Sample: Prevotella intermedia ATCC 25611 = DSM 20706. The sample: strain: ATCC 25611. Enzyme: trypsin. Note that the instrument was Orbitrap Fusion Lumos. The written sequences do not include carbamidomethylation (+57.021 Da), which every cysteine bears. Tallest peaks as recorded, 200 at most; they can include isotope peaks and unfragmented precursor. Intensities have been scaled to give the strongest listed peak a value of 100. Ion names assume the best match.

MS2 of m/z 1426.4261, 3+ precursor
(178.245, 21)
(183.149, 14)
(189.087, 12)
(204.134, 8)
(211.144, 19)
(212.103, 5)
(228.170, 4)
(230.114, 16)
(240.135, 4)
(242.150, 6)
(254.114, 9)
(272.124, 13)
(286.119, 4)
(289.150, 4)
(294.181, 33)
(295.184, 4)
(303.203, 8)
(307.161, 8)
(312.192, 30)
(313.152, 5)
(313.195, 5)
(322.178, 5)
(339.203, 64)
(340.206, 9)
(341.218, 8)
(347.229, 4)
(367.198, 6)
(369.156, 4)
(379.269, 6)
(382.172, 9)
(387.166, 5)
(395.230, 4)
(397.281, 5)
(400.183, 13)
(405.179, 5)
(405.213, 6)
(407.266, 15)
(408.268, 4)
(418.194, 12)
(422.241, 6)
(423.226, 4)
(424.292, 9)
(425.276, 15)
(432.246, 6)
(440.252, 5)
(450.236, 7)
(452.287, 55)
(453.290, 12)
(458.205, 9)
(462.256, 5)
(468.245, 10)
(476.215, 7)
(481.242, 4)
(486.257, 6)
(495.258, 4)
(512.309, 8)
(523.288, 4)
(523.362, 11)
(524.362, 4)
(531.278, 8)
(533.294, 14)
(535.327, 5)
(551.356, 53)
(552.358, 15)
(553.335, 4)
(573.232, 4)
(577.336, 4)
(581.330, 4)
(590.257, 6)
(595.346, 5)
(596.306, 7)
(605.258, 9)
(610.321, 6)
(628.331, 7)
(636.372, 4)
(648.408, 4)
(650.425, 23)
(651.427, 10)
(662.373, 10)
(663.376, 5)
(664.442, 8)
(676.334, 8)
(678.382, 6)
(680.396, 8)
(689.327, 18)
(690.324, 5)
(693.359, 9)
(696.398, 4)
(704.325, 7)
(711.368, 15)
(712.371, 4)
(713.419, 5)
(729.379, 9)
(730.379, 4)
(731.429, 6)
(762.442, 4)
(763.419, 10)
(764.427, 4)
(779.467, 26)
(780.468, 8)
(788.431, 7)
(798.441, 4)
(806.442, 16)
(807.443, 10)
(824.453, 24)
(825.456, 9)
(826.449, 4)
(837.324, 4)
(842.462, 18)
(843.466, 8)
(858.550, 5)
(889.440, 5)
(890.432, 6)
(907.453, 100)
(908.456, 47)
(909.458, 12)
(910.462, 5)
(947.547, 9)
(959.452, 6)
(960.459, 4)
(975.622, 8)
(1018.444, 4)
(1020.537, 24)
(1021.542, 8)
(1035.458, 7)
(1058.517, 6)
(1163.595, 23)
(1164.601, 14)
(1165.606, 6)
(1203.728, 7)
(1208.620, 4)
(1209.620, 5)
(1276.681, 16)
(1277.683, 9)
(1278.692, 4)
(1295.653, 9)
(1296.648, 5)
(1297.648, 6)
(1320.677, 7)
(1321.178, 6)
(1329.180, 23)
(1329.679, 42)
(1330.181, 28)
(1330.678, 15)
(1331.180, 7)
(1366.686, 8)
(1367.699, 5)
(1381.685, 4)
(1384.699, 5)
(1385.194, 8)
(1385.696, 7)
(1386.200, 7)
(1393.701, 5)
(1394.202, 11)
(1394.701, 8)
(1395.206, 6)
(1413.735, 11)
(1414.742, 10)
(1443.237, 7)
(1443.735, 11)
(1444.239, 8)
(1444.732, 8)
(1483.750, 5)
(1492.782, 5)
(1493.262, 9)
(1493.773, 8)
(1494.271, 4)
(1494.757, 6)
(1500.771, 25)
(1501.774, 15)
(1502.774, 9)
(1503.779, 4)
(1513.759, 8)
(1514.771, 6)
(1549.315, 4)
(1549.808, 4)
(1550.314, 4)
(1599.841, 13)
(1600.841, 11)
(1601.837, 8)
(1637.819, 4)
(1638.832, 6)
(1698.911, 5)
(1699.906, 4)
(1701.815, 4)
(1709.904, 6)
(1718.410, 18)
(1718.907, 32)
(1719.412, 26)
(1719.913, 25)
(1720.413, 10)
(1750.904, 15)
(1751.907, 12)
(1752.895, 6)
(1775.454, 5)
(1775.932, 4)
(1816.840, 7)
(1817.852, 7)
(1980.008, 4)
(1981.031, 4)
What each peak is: {"204.13": "y2 +GK", "303.20": "y3 +V", "432.25": "y4 +E", "533.29": "y5 +T", "907.45": "y8 +PNY", "1020.54": "y9 +L", "1163.60": "y10 +E(+14.02)", "1276.68": "y11 +I", "1413.74": "y12 +H", "1500.77": "y13 +S", "1599.84": "y14 +V", "1698.91": "y15 +V", "1209.62": "y22++", "1329.18": "y25++ +PAA", "1393.70": "y26++ +E", "1443.24": "y27++ +V", "1492.78": "y28++ +V", "1549.32": "y29++ +L", "1718.41": "y32++ +PLQ", "189.09": "b2 +ST", "418.19": "b4 +TQ", "628.33": "b6 +PL", "729.38": "b7 +T", "842.46": "b8 +L", "889.44": "y8-H2O", "890.43": "y8-NH3", "1483.75": "y13-NH3", "1320.68": "y25-NH3++", "1384.70": "y26-H2O++", "1709.90": "y32-NH3++", "272.12": "b3-H2O", "400.18": "b4-H2O", "610.32": "b6-H2O", "711.37": "b7-H2O", "824.45": "b8-H2O", "212.10": "int AGT-H2O", "230.11": "int AGT", "240.14": "int PAA", "294.18": "int PLT-H2O", "312.19": "int PLT", "339.20": "int QPL", "341.22": "int QLV", "425.28": "int PLTL", "440.25": "int TQPL", "452.29": "int LPLQ", "468.25": "int E(+14.02)LPN", "476.22": "int PNYT", "481.24": "int SHIE(+14.02)", "551.36": "int PLQLV", "605.26": "int PNYTE", "650.43": "int PLQLVV", "704.33": "int PNYTEV", "295.18": "int PLT-H2O 13C", "313.20": "int PLT 13C", "340.21": "int QPL 13C", "453.29": "int LPLQ 13C", "552.36": "int PLQLV 13C", "651.43": "int PLQLVV 13C", "712.37": "b7-H2O 13C", "730.38": "b7 13C", "825.46": "b8-H2O 13C", "843.47": "b8 13C", "908.46": "y8 13C", "909.46": "y8 13C2", "910.46": "y8 13C3", "1021.54": "y9 13C", "1164.60": "y10 13C", "1165.61": "y10 13C2", "1277.68": "y11 13C", "1278.69": "y11 13C2", "1321.18": "y25-NH3++ 13C", "1329.68": "y25++ 13C", "1330.18": "y25++ 13C2", "1330.68": "y25++ 13C3", "1385.19": "y26-H2O++ 13C", "1385.70": "y26-H2O++ 13C2", "1386.20": "y26-H2O++ 13C3", "1394.20": "y26++ 13C", "1394.70": "y26++ 13C2", "1395.21": "y26++ 13C3", "1414.74": "y12 13C", "1443.74": "y27++ 13C", "1444.24": "y27++ 13C2", "1444.73": "y27++ 13C3", "1501.77": "y13 13C", "1502.77": "y13 13C2", "1503.78": "y13 13C3", "1549.81": "y29++ 13C", "1550.31": "y29++ 13C2", "1600.84": "y14 13C", "1601.84": "y14 13C2", "1699.91": "y15 13C", "1718.91": "y32++ 13C", "1719.41": "y32++ 13C2", "1719.91": "y32++ 13C3"}
Leading candidate: STTQPLTLPLQLVVEPAAGTTMSELVVSHIE(+14.02)LPNYTEVGK, very likely
Precursor error: +0.3 ppm
Matched intensity: 65%
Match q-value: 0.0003
Order not fixed by the main ion series: S1-T2, T3-Q4, P5-L6, P9-Q11, P16-A18, G19-L25, P33-Y35, G39-K40